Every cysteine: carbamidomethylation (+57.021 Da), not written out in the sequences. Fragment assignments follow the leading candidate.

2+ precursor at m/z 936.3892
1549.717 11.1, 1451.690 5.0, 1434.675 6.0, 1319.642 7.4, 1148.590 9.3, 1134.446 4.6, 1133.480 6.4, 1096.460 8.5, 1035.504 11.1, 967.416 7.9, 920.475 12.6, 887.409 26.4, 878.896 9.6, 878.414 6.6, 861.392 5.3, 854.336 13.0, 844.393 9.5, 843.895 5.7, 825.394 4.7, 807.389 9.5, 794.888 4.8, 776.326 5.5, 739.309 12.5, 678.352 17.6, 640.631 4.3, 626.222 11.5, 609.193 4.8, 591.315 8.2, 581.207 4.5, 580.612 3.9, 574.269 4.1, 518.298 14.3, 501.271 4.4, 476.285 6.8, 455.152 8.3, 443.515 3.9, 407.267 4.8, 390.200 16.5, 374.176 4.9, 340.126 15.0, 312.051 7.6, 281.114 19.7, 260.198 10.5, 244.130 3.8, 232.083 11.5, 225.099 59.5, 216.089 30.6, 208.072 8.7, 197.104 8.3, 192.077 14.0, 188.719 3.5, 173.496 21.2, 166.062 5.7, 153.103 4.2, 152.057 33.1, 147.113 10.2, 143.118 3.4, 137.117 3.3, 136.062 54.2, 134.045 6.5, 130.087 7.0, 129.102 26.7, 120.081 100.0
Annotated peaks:
147.113: y1
260.198: y2
407.267: y3
574.269: y4
776.326: y6
1133.480: y9
225.099: b2
340.126: b3
455.152: b4
626.222: b6
739.309: b7
854.336: b8
967.416: b9
1096.460: b10
129.102: y1-H2O
130.087: y1-NH3
476.285: y4-H3PO4
591.315: y5-H3PO4
678.352: y6-H3PO4
807.389: y7-H3PO4
920.475: y8-H3PO4
1035.504: y9-H3PO4
1148.590: y10-H3PO4
1319.642: y12-H3PO4
1434.675: y13-H3PO4
1549.717: y14-H3PO4
843.895: y15-H3PO4^2+
609.193: b6-NH3
197.104: a2
887.409: p-H3PO4^2+
120.081: immonium F
844.393: y15-H3PO4^2+ 13C
Possible peptides:
* SHDDGNIDLESDS[+79.9663]FLK 0.98
Mods: phosphorylation on S13
Formula: C75H115N20O34P
Calculated monoisotopic mass: 1870.7622 Da
Intensity explained: 59%
Bonds covered: 12 of 15
Source protein: Protein SON (SON, P18583)
Measured neutral mass: 1870.764 Da
Order not shown by the fragments: S1-H2, G5-N6, S11-D12

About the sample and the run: The sample material stems from Homo sapiens. Instrument = Orbitrap Fusion.